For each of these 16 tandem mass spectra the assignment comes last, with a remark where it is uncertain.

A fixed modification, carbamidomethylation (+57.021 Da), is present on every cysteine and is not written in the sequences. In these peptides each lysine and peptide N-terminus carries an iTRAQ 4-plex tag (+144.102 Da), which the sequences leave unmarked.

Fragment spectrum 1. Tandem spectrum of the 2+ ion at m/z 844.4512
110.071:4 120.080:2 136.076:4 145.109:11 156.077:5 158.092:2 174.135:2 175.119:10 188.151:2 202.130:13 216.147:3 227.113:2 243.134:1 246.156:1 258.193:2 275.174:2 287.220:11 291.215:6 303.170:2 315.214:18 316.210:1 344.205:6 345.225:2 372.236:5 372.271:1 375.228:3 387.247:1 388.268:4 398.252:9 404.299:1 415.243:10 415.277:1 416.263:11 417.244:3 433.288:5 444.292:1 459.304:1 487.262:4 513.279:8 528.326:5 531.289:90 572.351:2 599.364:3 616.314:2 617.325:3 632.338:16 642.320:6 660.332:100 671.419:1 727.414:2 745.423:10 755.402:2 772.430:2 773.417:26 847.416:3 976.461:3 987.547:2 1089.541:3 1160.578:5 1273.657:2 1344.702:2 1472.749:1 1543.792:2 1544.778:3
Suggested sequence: AQALAIETEAELER
P(correct): 0.90
Modified residues: only the fixed ones
Calculated monoisotopic mass: 1686.8910 Da
Share of listed intensity explained: 16%
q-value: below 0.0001
Source protein: Major vault protein (Mvp, Q9EQK5)
Residues: 748-761
Annotated peaks: 145.109 -> intact tag, 158.092 -> y1-17, 175.119 -> y1, 188.151 -> a1, 216.147 -> b1, 316.210 -> a2, 344.205 -> b2, 387.247 -> a3, 415.243 -> b3, 417.244 -> y3, 528.326 -> b4, 599.364 -> b5, 617.325 -> y5, 847.416 -> y7, 976.461 -> y8, 1089.541 -> y9, 1160.578 -> y10, 1273.657 -> y11, 1344.702 -> y12, 1472.749 -> y13

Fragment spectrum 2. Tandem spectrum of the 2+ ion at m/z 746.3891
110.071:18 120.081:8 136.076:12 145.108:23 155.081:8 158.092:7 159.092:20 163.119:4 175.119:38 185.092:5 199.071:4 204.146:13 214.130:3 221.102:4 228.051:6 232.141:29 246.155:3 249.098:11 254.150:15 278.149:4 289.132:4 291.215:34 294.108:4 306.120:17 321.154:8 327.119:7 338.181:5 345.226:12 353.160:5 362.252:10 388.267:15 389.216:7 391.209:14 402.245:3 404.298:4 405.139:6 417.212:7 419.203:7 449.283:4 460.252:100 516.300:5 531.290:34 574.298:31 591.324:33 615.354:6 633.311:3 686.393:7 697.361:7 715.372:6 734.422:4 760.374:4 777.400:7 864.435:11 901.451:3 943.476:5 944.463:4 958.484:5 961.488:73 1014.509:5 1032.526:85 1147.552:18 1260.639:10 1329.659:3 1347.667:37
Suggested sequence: SLDAPSWPGVYR
P(correct): 0.99
Modified residues: only the fixed ones
Calculated monoisotopic mass: 1490.7640 Da
Share of listed intensity explained: 70%
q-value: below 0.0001
Source protein: Nucleoporin NUP188 (Nup188, Q6ZQH8)
Residues: 1387-1398
Annotated peaks: 136.076 -> imm. Y, 145.108 -> intact tag, 155.081 -> internal-PG, 158.092 -> y1-17, 159.092 -> imm. W, 175.119 -> y1, 185.092 -> internal-PS, 204.146 -> a1, 232.141 -> b1, 254.150 -> internal-PGV, 321.154 -> y2-17, 338.181 -> y2, 345.226 -> b2, 417.212 -> internal-PGVY, 460.252 -> b3, 531.290 -> b4, 574.298 -> y5-17, 591.324 -> y5, 697.361 -> b6-18, 715.372 -> b6, 760.374 -> y6-17, 777.400 -> y6, 864.435 -> y7, 901.451 -> b7, 943.476 -> y8-18, 944.463 -> y8-17, 961.488 -> y8, 1014.509 -> y9-18, 1032.526 -> y9, 1147.552 -> y10, 1260.639 -> y11

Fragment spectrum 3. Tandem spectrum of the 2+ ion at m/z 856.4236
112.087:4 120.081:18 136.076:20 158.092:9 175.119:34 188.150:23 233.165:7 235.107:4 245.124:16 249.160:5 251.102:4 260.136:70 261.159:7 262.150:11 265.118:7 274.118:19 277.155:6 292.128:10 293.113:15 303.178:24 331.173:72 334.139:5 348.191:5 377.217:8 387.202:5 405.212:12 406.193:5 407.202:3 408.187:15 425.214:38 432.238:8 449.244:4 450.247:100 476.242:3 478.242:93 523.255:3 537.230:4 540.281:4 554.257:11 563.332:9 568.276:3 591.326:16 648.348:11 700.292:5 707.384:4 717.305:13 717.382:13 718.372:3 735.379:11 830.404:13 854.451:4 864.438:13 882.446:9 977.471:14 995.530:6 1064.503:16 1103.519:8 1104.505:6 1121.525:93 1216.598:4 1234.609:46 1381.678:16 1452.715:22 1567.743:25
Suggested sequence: DAFLGSFLYEYSR
P(correct): 0.99
Modified residues: only the fixed ones
Calculated monoisotopic mass: 1710.8375 Da
Share of listed intensity explained: 89%
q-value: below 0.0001
Source protein: Albumin (ALB, P02769)
Residues: 347-359
Annotated peaks: 112.087 -> imm. R-17, 120.081 -> imm. F, 136.076 -> imm. Y, 158.092 -> y1-17, 175.119 -> y1, 233.165 -> internal-FL-28, 235.107 -> internal-SF, 245.124 -> y2-17, 249.160 -> internal-LY-28, 251.102 -> internal-YS, 260.136 -> b1, 261.159 -> internal-FL, 262.150 -> y2, 265.118 -> internal-YE-28, 274.118 -> internal-GSF-18, 277.155 -> internal-LY, 292.128 -> internal-GSF, 293.113 -> internal-YE, 303.178 -> a2, 331.173 -> b2, 348.191 -> internal-SFL, 405.212 -> internal-FLGS, 407.202 -> y3-18, 408.187 -> y3-17, 425.214 -> y3, 450.247 -> a3, 478.242 -> b3, 537.230 -> y4-17, 554.257 -> y4, 563.332 -> a4, 591.326 -> b4, 648.348 -> b5, 700.292 -> y5-17, 707.384 -> a6, 735.379 -> b6, 830.404 -> y6, 854.451 -> a7, 864.438 -> b7-18, 882.446 -> b7, 977.471 -> y7, 995.530 -> b8, 1064.503 -> y8, 1103.519 -> y9-18, 1104.505 -> y9-17, 1121.525 -> y9, 1216.598 -> y10-18, 1234.609 -> y10, 1381.678 -> y11, 1452.715 -> y12

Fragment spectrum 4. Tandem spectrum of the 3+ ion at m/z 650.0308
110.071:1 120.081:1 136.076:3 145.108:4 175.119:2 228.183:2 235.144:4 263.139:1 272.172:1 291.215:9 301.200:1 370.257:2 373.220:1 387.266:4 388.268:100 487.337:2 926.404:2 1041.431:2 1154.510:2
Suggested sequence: LEAFGQGESVLKEPR
P(correct): 0.60
Annotated peaks: 120.081 -> imm. F, 145.108 -> intact tag, 175.119 -> y1, 272.172 -> y2

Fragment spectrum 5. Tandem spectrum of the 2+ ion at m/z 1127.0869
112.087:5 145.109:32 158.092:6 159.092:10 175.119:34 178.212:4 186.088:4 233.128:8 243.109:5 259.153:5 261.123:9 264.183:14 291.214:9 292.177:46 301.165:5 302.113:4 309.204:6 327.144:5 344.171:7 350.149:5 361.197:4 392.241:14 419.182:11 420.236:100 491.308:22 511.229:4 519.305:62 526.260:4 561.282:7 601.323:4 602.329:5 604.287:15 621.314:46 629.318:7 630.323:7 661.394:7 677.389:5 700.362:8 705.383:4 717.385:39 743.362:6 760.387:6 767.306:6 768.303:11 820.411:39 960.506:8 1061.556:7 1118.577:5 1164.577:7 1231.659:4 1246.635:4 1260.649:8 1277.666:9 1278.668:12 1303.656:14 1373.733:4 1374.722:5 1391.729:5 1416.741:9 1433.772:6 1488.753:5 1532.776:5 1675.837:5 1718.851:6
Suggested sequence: FQVWDLGGQTSIRPYWR
P(correct): 0.99
Modified residues: only the fixed ones
Calculated monoisotopic mass: 2252.1613 Da
Share of listed intensity explained: 75%
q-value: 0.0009
Source protein: ADP-ribosylation factor-like protein 1 (Arl1, P61211)
Residues: 63-79
Annotated peaks: 112.087 -> imm. R-17, 145.109 -> intact tag, 158.092 -> y1-17, 159.092 -> imm. W, 175.119 -> y1, 186.088 -> internal-GQ, 233.128 -> internal-PY-28, 243.109 -> internal-GGQ, 261.123 -> internal-PY, 264.183 -> a1, 292.177 -> b1, 302.113 -> internal-WD, 344.171 -> y2-17, 350.149 -> internal-YW, 361.197 -> y2, 392.241 -> a2, 420.236 -> b2, 491.308 -> a3, 519.305 -> b3, 604.287 -> y4-17, 621.314 -> y4, 677.389 -> a4, 705.383 -> b4, 717.385 -> y12^2+, 760.387 -> y5-17, 820.411 -> b5, 960.506 -> y7-17, 1061.556 -> y8-17, 1118.577 -> precursor-17^2+, 1246.635 -> y10-17, 1303.656 -> y11-17, 1416.741 -> y12-17, 1433.772 -> y12

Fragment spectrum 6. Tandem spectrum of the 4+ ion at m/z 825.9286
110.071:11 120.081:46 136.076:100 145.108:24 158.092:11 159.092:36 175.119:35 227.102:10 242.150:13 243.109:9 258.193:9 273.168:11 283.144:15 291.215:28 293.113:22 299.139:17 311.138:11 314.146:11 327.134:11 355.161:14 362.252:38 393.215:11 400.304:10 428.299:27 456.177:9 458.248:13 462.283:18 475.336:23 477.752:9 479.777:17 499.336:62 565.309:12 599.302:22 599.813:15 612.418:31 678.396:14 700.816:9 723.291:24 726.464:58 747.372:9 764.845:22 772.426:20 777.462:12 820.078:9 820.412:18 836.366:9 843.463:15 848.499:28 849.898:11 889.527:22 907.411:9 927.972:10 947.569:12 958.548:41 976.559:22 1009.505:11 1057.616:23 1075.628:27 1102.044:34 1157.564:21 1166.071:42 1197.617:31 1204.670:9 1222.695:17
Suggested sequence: LGLALNYSVFYYEIQNAPEQACHLAK
P(correct): 0.99
Modified residues: only the fixed ones
Calculated monoisotopic mass: 3299.6893 Da
Share of listed intensity explained: 64%
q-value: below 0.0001
Source protein: 14-3-3 protein gamma (Ywhag, P61982)
Residues: 173-198
Annotated peaks: 110.071 -> imm. H, 120.081 -> imm. F, 136.076 -> imm. Y, 145.108 -> intact tag, 227.102 -> internal-PE, 242.150 -> internal-IQ, 243.109 -> internal-QN, 258.193 -> b1, 283.144 -> internal-FY-28, 291.215 -> y1, 293.113 -> internal-YE, 299.139 -> internal-YY-28, 311.138 -> internal-FY, 314.146 -> internal-QNA, 327.134 -> internal-YY, 355.161 -> internal-PEQ, 362.252 -> y2, 400.304 -> a3, 428.299 -> b3, 456.177 -> internal-YYE, 475.336 -> y3, 477.752 -> y7-17^2+, 499.336 -> b4, 612.418 -> b5, 723.291 -> internal-PEQACH, 726.464 -> b6, 747.372 -> y12-17^2+, 772.426 -> y5, 843.463 -> y6, 889.527 -> b7, 958.548 -> b8-18, 976.559 -> b8, 1057.616 -> b9-18, 1075.628 -> b9, 1197.617 -> y9, 1222.695 -> b10

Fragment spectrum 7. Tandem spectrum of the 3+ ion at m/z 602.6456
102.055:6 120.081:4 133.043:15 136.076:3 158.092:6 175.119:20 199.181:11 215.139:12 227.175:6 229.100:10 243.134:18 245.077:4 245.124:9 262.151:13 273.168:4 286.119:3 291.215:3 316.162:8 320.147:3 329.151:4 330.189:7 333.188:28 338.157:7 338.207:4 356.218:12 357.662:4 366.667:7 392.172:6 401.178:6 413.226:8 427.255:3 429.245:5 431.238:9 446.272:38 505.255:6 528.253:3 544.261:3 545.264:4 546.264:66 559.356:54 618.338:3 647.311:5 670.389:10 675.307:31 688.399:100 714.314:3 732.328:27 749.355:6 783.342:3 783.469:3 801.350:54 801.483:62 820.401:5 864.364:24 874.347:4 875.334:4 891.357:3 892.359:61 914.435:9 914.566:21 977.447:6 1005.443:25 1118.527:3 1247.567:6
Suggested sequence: GAGTDEGCLIEILASR
P(correct): 0.99
Modified residues: only the fixed ones
Calculated monoisotopic mass: 1804.9111 Da
Share of listed intensity explained: 83%
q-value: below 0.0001
Source protein: Annexin A4 (Anxa4, P97429)
Residues: 101-116
Annotated peaks: 102.055 -> imm. E, 133.043 -> imm. C(cam), 158.092 -> y1-17, 175.119 -> y1, 199.181 -> internal-LI-28, 215.139 -> internal-IE-28, 227.175 -> internal-LI, 243.134 -> internal-IE, 245.077 -> internal-DE, 245.124 -> y2-17, 262.151 -> y2, 273.168 -> b2, 316.162 -> y3-17, 330.189 -> b3, 333.188 -> y3, 338.207 -> internal-LIE-18, 356.218 -> internal-LIE, 413.226 -> b4-18, 427.255 -> internal-EILA, 429.245 -> y4-17, 431.238 -> b4, 446.272 -> y4, 528.253 -> b5-18, 546.264 -> b5, 559.356 -> y5, 647.311 -> a6, 670.389 -> y6-18, 675.307 -> b6, 688.399 -> y6, 714.314 -> b7-18, 732.328 -> b7, 783.469 -> y7-18, 801.483 -> y7, 864.364 -> a8, 874.347 -> b8-18, 892.359 -> b8, 914.566 -> y8, 977.447 -> a9, 1005.443 -> b9, 1118.527 -> b10, 1247.567 -> b11

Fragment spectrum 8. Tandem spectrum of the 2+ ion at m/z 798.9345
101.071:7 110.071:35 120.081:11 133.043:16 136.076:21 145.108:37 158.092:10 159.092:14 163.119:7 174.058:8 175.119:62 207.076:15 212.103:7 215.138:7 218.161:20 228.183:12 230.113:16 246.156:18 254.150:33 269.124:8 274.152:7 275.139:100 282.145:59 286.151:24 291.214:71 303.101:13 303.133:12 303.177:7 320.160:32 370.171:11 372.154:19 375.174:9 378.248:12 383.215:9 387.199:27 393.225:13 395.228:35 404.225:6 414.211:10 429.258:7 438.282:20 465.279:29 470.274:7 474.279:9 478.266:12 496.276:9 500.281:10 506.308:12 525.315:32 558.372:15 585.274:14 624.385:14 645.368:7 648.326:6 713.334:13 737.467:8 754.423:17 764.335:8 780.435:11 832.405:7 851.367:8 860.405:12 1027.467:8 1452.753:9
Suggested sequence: THSDQFLVSFK
P(correct): 0.99
Modified residues: only the fixed ones
Calculated monoisotopic mass: 1595.8551 Da
Share of listed intensity explained: 29%
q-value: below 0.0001
Source protein: ATP synthase F(1) complex subunit gamma, mitochondrial (Atp5f1c, Q91VR2)
Residues: 144-154
Annotated peaks: 101.071 -> imm. Q, 110.071 -> imm. H, 120.081 -> imm. F, 145.108 -> intact tag, 218.161 -> a1, 246.156 -> b1, 291.214 -> y1, 383.215 -> b2, 438.282 -> y2, 525.315 -> y3, 585.274 -> b4, 624.385 -> y4, 713.334 -> b5, 737.467 -> y5, 832.405 -> a6, 860.405 -> b6

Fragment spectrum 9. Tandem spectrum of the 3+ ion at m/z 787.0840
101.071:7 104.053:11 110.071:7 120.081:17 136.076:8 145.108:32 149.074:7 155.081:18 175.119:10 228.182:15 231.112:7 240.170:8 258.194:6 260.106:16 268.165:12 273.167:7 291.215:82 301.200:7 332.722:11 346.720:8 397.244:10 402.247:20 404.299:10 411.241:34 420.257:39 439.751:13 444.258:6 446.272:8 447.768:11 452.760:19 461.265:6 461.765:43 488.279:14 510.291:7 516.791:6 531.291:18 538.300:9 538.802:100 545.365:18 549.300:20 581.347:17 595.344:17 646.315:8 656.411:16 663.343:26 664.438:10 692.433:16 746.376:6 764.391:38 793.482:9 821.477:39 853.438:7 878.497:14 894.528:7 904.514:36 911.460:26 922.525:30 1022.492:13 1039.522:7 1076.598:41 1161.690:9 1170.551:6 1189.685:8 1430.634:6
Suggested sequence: QKFETPGIMQFTNEEK
P(correct): 0.99
Modified residues: only the fixed ones
Calculated monoisotopic mass: 2358.2255 Da
Share of listed intensity explained: 79%
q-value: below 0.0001
Source protein: 2-oxoglutarate dehydrogenase complex component E1 (Ogdh, Q60597)
Residues: 236-251
Annotated peaks: 101.071 -> imm. Q, 104.053 -> imm. M, 120.081 -> imm. F, 145.108 -> intact tag, 155.081 -> internal-PG, 260.106 -> internal-MQ, 268.165 -> internal-PGI, 273.167 -> b1, 291.215 -> y1, 346.720 -> b3^2+, 402.247 -> y2-18, 411.241 -> b4^2+, 420.257 -> y2, 452.760 -> b5-18^2+, 461.765 -> b5^2+, 510.291 -> b6^2+, 531.291 -> y3-18, 538.802 -> b7^2+, 545.365 -> b2, 549.300 -> y3, 595.344 -> b8^2+, 646.315 -> y4-17, 663.343 -> y4, 664.438 -> a3, 692.433 -> b3, 746.376 -> y5-18, 764.391 -> y5, 793.482 -> a4, 821.477 -> b4, 894.528 -> a5, 904.514 -> b5-18, 911.460 -> y6, 922.525 -> b5, 1022.492 -> y7-17, 1039.522 -> y7, 1076.598 -> b7, 1161.690 -> a8, 1170.551 -> y8, 1189.685 -> b8

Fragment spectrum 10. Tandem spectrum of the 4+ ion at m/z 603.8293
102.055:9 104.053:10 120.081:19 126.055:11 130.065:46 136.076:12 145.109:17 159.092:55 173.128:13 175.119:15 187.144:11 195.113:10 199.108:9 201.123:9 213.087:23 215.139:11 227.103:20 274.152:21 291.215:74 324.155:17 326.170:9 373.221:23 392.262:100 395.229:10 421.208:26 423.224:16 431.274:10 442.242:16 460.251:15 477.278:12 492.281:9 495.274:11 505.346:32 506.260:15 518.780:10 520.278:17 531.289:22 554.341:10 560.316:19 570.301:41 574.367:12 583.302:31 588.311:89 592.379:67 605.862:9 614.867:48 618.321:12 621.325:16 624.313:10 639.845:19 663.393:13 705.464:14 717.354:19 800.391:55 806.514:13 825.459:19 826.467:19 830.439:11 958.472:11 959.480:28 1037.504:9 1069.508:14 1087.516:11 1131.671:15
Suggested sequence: EVSQPDWTPPPEVTLSLTK
P(correct): 0.99
Modified residues: only the fixed ones
Calculated monoisotopic mass: 2411.2828 Da
Share of listed intensity explained: 71%
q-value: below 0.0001
Source protein: Protein disulfide-isomerase A4 (Pdia4, P08003)
Residues: 159-177
Annotated peaks: 102.055 -> imm. E, 145.109 -> intact tag, 159.092 -> imm. W, 173.128 -> internal-VT-28, 187.144 -> internal-TL-28, 195.113 -> internal-PP, 199.108 -> internal-TP, 201.123 -> internal-VT, 213.087 -> internal-PD, 215.139 -> internal-TL, 227.103 -> internal-PE, 274.152 -> b1, 291.215 -> y1, 324.155 -> internal-PPE, 326.170 -> internal-PEV, 373.221 -> b2, 392.262 -> y2, 421.208 -> internal-PPPE, 423.224 -> internal-PPEV, 442.242 -> b3-18, 460.251 -> b3, 505.346 -> y3, 520.278 -> internal-PPPEV, 560.316 -> a4, 570.301 -> b4-18, 574.367 -> y4-18, 588.311 -> b4, 592.379 -> y4, 605.862 -> y10-18^2+, 614.867 -> y10^2+, 621.325 -> internal-PPPEVT, 663.393 -> y11^2+, 705.464 -> y5, 800.391 -> b6, 806.514 -> y6, 1069.508 -> b8-18, 1087.516 -> b8, 1131.671 -> y9

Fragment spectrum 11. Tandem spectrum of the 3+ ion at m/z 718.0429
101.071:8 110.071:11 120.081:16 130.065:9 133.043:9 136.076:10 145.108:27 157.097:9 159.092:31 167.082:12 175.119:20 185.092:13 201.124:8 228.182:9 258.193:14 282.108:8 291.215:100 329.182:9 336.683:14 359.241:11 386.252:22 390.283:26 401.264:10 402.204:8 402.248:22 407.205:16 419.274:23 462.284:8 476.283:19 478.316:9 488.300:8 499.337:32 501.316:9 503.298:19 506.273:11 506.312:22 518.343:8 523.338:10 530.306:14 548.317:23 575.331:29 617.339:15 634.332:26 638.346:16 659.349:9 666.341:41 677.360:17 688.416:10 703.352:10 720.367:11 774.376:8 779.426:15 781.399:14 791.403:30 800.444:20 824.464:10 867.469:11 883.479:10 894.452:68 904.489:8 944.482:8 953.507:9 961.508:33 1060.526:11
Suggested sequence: LQIWDTAGQESFRSITR
P(correct): 0.90
Modified residues: only the fixed ones
Calculated monoisotopic mass: 2151.1195 Da
Share of listed intensity explained: 20%
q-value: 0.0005
Annotated peaks: 101.071 -> imm. Q, 120.081 -> imm. F, 145.108 -> intact tag, 159.092 -> imm. W, 175.119 -> y1, 258.193 -> b1, 386.252 -> b2, 476.283 -> y4, 499.337 -> b3, 800.444 -> b5, 883.479 -> b6-18

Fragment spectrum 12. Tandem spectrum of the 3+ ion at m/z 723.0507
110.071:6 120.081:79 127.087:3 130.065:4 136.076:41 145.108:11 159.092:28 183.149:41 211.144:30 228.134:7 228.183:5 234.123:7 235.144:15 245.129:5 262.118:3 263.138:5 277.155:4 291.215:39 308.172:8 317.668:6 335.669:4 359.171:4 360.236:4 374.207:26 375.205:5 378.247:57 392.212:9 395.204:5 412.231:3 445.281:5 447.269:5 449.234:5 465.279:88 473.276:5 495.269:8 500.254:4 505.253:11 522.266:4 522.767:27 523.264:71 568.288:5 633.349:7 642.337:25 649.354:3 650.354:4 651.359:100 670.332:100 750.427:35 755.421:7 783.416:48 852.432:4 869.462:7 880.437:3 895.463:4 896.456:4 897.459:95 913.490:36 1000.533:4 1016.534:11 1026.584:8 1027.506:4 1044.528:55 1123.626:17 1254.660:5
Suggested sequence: YSQFINFPIYVWSSK
P(correct): 0.99
Modified residues: only the fixed ones
Calculated monoisotopic mass: 2166.1393 Da
Share of listed intensity explained: 92%
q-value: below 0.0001
Source protein: Endoplasmin (Hsp90b1, P08113)
Residues: 271-285
Annotated peaks: 120.081 -> imm. F, 136.076 -> imm. Y, 145.108 -> intact tag, 159.092 -> imm. W, 183.149 -> internal-PI-28, 211.144 -> internal-PI, 228.134 -> internal-IN, 234.123 -> internal-NF-28, 235.144 -> internal-YV-28, 245.129 -> internal-FP, 262.118 -> internal-NF, 263.138 -> internal-YV, 277.155 -> internal-IY, 291.215 -> y1, 308.172 -> b1, 317.668 -> y4-17^2+, 359.171 -> internal-NFP, 360.236 -> y2-18, 374.207 -> internal-PIY, 375.205 -> internal-FIN, 378.247 -> y2, 395.204 -> b2, 447.269 -> y3-18, 465.279 -> y3, 473.276 -> internal-PIYV, 495.269 -> a3, 505.253 -> b3-18, 523.264 -> b3, 633.349 -> y4-18, 642.337 -> a4, 651.359 -> y4, 670.332 -> b4, 750.427 -> y5, 755.421 -> a5, 783.416 -> b5, 869.462 -> a6, 880.437 -> b6-17, 896.456 -> y6-17, 897.459 -> b6, 913.490 -> y6, 1016.534 -> a7, 1026.584 -> y7, 1027.506 -> b7-17, 1044.528 -> b7, 1123.626 -> y8, 1254.660 -> b9

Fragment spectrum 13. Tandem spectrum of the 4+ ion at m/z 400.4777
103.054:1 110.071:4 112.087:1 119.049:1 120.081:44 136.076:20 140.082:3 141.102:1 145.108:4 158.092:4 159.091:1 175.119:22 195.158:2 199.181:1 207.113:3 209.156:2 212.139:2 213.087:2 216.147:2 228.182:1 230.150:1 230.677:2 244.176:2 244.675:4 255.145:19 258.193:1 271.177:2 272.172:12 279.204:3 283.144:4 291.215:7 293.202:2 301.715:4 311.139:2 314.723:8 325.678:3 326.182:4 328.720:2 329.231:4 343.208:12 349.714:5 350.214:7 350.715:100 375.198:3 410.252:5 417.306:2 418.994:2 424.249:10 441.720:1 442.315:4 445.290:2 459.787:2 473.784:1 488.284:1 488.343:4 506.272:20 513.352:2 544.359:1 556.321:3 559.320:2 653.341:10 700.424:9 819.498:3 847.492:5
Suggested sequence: KAPDFVFYAPR
P(correct): 0.99
Modified residues: only the fixed ones
Calculated monoisotopic mass: 1597.8860 Da
Share of listed intensity explained: 76%
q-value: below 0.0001
Annotated peaks: 112.087 -> imm. R-17, 120.081 -> imm. F, 136.076 -> imm. Y, 145.108 -> intact tag, 158.092 -> y1-17, 175.119 -> y1, 209.156 -> b1^2+, 213.087 -> internal-PD, 244.675 -> b2^2+, 255.145 -> y2-17, 272.172 -> y2, 283.144 -> internal-FY-28, 293.202 -> b3^2+, 311.139 -> internal-FY, 326.182 -> y3-17, 343.208 -> y3, 350.715 -> b4^2+, 417.306 -> b1, 424.249 -> b5^2+, 473.784 -> b6^2+, 488.343 -> b2, 506.272 -> y4, 653.341 -> y5, 700.424 -> b4, 819.498 -> a5, 847.492 -> b5

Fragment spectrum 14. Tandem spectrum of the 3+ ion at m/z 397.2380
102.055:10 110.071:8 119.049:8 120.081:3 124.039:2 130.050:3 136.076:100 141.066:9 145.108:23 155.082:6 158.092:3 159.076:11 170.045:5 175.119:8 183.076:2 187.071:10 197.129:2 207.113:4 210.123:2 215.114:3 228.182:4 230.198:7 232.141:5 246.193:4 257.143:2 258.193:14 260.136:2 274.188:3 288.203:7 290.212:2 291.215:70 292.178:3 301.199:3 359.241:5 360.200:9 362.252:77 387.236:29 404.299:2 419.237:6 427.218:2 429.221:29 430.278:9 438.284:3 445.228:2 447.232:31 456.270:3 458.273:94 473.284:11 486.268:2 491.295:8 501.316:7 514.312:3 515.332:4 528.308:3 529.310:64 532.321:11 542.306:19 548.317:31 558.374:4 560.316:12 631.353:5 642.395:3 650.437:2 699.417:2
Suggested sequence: LEAALGEAK
P(correct): 0.99
Modified residues: only the fixed ones
Calculated monoisotopic mass: 1188.6958 Da
Share of listed intensity explained: 58%
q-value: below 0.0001
Source protein: Prelamin-A/C (Lmna, P48678)
Residues: 172-180
Annotated peaks: 102.055 -> imm. E, 145.108 -> intact tag, 159.076 -> internal-GE-28, 187.071 -> internal-GE, 230.198 -> a1, 258.193 -> b1, 274.188 -> y1-17, 291.215 -> y1, 359.241 -> a2, 362.252 -> y2, 387.236 -> b2, 430.278 -> a3, 458.273 -> b3, 473.284 -> y3-18, 491.295 -> y3, 501.316 -> a4, 529.310 -> b4, 548.317 -> y4, 642.395 -> b5, 699.417 -> b6

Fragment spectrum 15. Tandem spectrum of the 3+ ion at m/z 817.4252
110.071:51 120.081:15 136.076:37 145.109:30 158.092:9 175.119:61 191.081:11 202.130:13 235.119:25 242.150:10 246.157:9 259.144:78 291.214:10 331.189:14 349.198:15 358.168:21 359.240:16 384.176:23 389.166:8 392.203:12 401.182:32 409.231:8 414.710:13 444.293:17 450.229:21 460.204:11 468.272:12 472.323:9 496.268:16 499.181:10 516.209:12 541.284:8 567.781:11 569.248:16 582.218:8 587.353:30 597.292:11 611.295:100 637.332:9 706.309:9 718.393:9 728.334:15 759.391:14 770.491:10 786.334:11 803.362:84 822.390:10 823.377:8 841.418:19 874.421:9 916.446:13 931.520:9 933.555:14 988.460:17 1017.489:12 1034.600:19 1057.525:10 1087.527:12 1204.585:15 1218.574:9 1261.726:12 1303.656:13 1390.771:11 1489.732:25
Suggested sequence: GFFDPNTHENLTYLQLLQR
P(correct): 0.99
Modified residues: only the fixed ones
Calculated monoisotopic mass: 2449.2512 Da
Share of listed intensity explained: 37%
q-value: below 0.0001
Source protein: Epiplakin (Eppk1, Q8R0W0)
Residues: 6513-6531
Annotated peaks: 110.071 -> imm. H, 120.081 -> imm. F, 136.076 -> imm. Y, 145.109 -> intact tag, 158.092 -> y1-17, 175.119 -> y1, 202.130 -> b1, 331.189 -> b2-18, 349.198 -> b2, 468.272 -> a3, 496.268 -> b3, 611.295 -> b4, 770.491 -> y6, 822.390 -> b6, 933.555 -> y7, 1034.600 -> y8, 1261.726 -> y10, 1390.771 -> y11

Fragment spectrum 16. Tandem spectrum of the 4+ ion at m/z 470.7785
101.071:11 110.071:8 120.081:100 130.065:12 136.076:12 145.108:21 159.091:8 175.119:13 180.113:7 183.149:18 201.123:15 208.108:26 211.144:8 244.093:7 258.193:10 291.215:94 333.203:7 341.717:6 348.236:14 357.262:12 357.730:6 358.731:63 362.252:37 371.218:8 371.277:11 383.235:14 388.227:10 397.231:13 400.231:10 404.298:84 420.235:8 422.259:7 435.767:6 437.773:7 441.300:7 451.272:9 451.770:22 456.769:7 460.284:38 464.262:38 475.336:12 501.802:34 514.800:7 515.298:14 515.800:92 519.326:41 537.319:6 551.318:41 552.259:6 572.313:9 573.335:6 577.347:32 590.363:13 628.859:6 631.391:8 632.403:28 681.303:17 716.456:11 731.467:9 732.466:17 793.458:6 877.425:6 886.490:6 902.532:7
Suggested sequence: ALKDWQAFLDLK
P(correct): 0.99
Modified residues: only the fixed ones
Calculated monoisotopic mass: 1879.0933 Da
Share of listed intensity explained: 48%
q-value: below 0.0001
Annotated peaks: 101.071 -> imm. Q, 120.081 -> imm. F, 145.108 -> intact tag, 159.091 -> imm. W, 291.215 -> y1, 358.731 -> b4^2+, 404.298 -> y2, 451.770 -> b5^2+, 515.800 -> b6^2+, 519.326 -> y3, 551.318 -> b7^2+, 716.456 -> b4, 902.532 -> b5

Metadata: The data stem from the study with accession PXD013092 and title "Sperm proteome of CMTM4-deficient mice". The specimen is from Mus musculus. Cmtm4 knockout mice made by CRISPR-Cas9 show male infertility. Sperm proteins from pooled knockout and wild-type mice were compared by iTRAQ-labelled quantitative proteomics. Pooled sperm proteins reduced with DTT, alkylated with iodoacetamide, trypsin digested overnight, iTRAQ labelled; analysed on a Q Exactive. Sample details: material: sperm; itraq mix: Cmtm4 knockout and wild type. Digestion protease: trypsin. The experiment used Q Exactive as its mass spectrometer.